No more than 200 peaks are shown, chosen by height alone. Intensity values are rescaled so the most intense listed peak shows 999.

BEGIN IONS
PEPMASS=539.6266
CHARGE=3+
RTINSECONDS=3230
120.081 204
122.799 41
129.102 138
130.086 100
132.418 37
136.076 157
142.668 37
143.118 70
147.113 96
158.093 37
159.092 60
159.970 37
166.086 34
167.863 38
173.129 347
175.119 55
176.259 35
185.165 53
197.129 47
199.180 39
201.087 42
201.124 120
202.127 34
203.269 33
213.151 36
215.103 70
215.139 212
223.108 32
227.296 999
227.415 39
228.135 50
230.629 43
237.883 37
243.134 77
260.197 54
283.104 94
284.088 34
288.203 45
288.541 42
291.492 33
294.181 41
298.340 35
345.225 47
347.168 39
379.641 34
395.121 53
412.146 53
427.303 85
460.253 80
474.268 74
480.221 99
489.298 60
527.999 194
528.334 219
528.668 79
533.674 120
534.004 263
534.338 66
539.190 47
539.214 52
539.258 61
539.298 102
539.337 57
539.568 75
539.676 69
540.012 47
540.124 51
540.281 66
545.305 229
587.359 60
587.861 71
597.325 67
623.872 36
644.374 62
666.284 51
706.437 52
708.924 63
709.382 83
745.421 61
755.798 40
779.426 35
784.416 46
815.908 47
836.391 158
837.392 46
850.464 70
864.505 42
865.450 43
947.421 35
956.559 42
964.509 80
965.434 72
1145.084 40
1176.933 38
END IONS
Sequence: KEPELFQTVAEGLR 90%
Chemical formula: C72H117N19O23
Calculated mass: 1615.8570 Da
Precursor error: +0.6 ppm
Matched intensity: 11%
Cleavages seen: 8 of 13
From protein: EH domain-containing protein 1 (EHD1, Q9H4M9)
Location: 13-26
Organism: Homo sapiens
Order not fixed by the main ion series: K1-L5, F6-Q7
Assignments: 120.081 imm(F), 158.093 y1-17, 175.119 y1, 288.203 y2, 345.225 y3, 474.268 y4, 545.305 y5, 597.325 b5, 644.374 y6, 745.421 y7

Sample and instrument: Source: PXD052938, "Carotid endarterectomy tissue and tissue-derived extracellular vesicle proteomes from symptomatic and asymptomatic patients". The sample was taken from Homo sapiens. Digest: trypsin. Fragmentation was carried out by HCD, with Orbitrap Exploris 480 as the instrument.